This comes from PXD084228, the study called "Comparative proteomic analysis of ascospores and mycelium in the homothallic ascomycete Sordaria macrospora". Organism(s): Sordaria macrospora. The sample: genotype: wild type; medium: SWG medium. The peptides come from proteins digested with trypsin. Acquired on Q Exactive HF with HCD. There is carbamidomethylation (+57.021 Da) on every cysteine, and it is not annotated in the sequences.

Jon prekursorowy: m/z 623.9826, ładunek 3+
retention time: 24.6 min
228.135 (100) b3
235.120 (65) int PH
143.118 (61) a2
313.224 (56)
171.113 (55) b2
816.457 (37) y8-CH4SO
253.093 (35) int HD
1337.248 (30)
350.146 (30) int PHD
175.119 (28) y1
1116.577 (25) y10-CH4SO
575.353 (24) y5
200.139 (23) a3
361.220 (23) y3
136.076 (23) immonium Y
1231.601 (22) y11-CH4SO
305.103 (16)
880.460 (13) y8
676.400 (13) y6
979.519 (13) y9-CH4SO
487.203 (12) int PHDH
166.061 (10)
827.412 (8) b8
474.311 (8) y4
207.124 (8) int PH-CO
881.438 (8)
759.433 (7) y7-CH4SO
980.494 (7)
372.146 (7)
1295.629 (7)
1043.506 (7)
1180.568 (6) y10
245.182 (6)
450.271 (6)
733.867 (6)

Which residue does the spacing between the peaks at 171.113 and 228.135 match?
That is a gap of 57.022, so it matches glycine (G) (residue mass 57.021).

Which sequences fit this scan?
LGGIPHDHYGM(+15.99)TTLSVR
Chance of being right: 99%